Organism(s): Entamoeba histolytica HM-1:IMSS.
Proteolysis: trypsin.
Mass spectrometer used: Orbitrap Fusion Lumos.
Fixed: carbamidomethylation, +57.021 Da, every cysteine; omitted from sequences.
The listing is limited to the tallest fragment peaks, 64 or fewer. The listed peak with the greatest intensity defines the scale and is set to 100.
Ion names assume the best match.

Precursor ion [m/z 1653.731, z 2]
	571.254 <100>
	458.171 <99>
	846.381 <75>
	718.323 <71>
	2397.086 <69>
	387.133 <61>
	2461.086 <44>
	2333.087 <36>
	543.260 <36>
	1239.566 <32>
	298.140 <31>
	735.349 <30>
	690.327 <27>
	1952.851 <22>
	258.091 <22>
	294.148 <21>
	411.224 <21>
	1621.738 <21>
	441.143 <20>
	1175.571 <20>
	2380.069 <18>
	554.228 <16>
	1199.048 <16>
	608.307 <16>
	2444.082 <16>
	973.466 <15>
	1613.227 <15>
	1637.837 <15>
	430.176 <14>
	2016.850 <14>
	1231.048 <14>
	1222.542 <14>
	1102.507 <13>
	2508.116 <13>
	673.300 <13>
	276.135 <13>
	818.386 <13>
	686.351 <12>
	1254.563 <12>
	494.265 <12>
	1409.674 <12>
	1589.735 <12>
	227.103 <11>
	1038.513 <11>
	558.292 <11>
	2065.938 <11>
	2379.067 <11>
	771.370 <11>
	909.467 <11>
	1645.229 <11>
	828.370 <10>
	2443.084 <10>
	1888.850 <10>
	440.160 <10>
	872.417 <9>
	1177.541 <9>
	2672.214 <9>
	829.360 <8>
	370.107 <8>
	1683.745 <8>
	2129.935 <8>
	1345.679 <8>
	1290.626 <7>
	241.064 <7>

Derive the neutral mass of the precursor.
By the relation M = (m/z − 1.00728) × 2, M is 3305.447 Da.

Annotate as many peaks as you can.
294.148 [y2+], 494.265 [y4+], 608.307 [y5+], 771.370 [y6+], 872.417 [y7+], 973.466 [y8+], 1102.507 [y9+], 1239.566 [y10+], 1409.674 [y12+], 1683.745 [y14+], 2016.850 [y17+], 2129.935 [y18+], 2461.086 [y21+], 1231.048 [y21++], 258.091 [b2+], 387.133 [b3+], 458.171 [b4+], 571.254 [b5+], 718.323 [b6+], 846.381 [b7+], 1177.541 [b10+], 1290.626 [b11+], 909.467 [y8-CH4SO+], 1038.513 [y9-CH4SO+], 1175.571 [y10-CH4SO+], 1222.542 [y10-NH3+], 1345.679 [y12-CH4SO+], 1952.851 [y17-CH4SO+], 2065.938 [y18-CH4SO+], 2397.086 [y21-CH4SO+], 2443.084 [y21-H2O+], 1199.048 [y21-CH4SO++], 2672.214 [y23-CH4SO+], 440.160 [b4-H2O+], 828.370 [b7-H2O+], 829.360 [b7-NH3+], 430.176 [a4+], 543.260 [a5+], 690.327 [a6+], 818.386 [a7+], 1621.738 [precursor-CH4SO++], 1645.229 [precursor-NH3++], 227.103 [int(PE)], 276.135 [int(FQ)], 298.140 [int(PEA)], 411.224 [int(PEAL)], 558.292 [int(PEALF)], 686.351 [int(PEALFQ)], 2444.082 [y21-H2O+ 13C]

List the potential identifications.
{"CPEALFQPSFLGM[Oxidation]ECNGIHETTYNSIM[Oxidation]K": "confident"}

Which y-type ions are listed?
y2, y4, y5, y6, y7, y8, y9, y10, y12, y14, y17, y18 and y21.